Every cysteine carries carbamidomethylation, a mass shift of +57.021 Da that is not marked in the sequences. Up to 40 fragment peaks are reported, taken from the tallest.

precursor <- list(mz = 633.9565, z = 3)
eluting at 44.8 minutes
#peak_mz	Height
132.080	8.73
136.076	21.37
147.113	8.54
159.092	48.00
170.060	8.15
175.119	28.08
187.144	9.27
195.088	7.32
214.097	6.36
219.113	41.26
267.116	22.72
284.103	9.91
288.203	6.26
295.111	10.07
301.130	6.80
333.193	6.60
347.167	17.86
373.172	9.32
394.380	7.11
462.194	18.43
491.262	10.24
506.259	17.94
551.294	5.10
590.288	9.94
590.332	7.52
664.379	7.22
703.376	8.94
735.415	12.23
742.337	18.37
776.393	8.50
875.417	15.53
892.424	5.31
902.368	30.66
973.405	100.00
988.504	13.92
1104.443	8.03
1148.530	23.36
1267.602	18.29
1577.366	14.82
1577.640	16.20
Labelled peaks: 175.119: y1 +R, 347.167: y3 +GD, 462.194: y4 +D, 590.288: y5 +K, 703.376: y6 +I, 875.417: y8 +GD, 988.504: y9 +I, 1148.530: y10 +C, 301.130: b2 +WN, 284.103: b2-NH3, 159.092: imm(W)
Leading candidate: WNAWGHCIGDIKDGDR
Conf.: 0.99
Chemical formula: C82H118N26O25S
Mass error: -0.3 ppm
Explained intensity: 31%
Precursor neutral mass: 1898.848 Da
Order not fixed by the main ion series: W1-N2, A3-H6, G9-D10, G14-D15
Further peaks fit a co-eluting peptide: VSNHLLAASDDGEVSAWK (3+), giving 147.113: y1, 333.193: y2, 491.262: y4, 551.294: b5, 590.332: y5, 664.379: b6, 735.415: b7, 776.393: y7

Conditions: The sample originates from Schistosoma mansoni. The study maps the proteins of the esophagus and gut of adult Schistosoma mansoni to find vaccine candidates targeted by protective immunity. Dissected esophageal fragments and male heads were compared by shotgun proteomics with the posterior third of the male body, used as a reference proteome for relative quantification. Sample details: material: esophageal fragment; time: adult, 45 days after mouse infection. Proteolysis was carried out with trypsin.